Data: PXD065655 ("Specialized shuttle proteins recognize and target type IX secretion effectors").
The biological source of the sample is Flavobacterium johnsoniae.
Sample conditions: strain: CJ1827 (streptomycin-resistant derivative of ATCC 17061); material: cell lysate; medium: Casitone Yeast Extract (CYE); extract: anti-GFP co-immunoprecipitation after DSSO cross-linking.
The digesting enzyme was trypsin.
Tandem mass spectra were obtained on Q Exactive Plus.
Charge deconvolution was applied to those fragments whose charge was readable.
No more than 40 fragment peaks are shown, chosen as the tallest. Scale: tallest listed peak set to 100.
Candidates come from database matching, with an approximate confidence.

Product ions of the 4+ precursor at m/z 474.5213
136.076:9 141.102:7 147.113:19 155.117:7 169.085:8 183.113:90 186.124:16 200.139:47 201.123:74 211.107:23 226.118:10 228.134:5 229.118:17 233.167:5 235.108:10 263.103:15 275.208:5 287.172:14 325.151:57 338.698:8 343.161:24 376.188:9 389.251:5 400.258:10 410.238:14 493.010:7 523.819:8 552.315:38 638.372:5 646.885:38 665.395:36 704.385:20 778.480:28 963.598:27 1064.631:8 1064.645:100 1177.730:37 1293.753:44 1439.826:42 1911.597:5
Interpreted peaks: y1+ = 147.113, y2+ = 275.208, y3+ = 389.251, y4+ = 552.315, y5+ = 665.395, y6+ = 778.480, y8+ = 963.598, y9+ = 1064.645, y10+ = 1177.730, y11++ = 646.885, y12+ = 1439.826, b2+ = 229.118, b3+ = 343.161, y9-H2O++ = 523.819, y11-NH3++ = 638.372, b2-H2O+ = 211.107, b3-H2O+ = 325.151, a2+ = 201.123, int GK = 186.124, int NI-CO = 200.139, int NI = 228.134, int FD-CO = 235.108, int FD = 263.103, int TGK = 287.172, int IFD = 376.188, int ITGK = 400.258, imm(Y) = 136.076
Call: EVNIFDITGKLIYNKK, firm
Bonds covered: 13 of 15
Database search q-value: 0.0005
Organism: Flavobacterium johnsoniae